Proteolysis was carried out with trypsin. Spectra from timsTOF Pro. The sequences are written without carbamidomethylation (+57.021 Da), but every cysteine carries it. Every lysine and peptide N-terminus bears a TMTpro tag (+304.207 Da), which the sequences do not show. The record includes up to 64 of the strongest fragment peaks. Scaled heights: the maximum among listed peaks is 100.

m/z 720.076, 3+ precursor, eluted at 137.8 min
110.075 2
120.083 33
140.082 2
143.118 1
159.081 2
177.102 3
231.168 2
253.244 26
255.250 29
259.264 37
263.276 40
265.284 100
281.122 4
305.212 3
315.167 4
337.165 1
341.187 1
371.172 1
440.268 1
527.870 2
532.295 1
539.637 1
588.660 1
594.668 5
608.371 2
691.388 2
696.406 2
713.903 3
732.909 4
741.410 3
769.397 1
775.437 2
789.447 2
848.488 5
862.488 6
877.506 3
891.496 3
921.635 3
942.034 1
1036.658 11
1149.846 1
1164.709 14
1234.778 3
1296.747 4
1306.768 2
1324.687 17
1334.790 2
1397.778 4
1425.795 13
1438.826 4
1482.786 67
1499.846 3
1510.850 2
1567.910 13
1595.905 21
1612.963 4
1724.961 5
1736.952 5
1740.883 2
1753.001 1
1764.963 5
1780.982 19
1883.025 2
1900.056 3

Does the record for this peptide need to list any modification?
None.

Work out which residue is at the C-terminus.
V, valine.

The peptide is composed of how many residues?
Number of residues: 14.

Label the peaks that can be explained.
231.168 y2, 921.635 b3, 1036.658 b4, 1164.709 b5, 1425.795 b7, 1595.905 b9, 862.488 b10++, 1780.982 b11, 732.909 b8-H2O++, 789.447 b9-H2O++, 1567.910 a9, 120.083 imm F, 305.212 tag ion

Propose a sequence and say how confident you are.
KLADQCTGLQGFLV
Probability correct: 99%
Runners-up: none

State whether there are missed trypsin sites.
1 altogether: after K1.

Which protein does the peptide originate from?
Tubulin alpha-1A chain (TUBA1A, P68362), residues 124 to 137; number of other genes with the same peptide: 10.

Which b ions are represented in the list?
b3, b4, b5, b7, b9, b10 and b11.

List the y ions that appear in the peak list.
y2.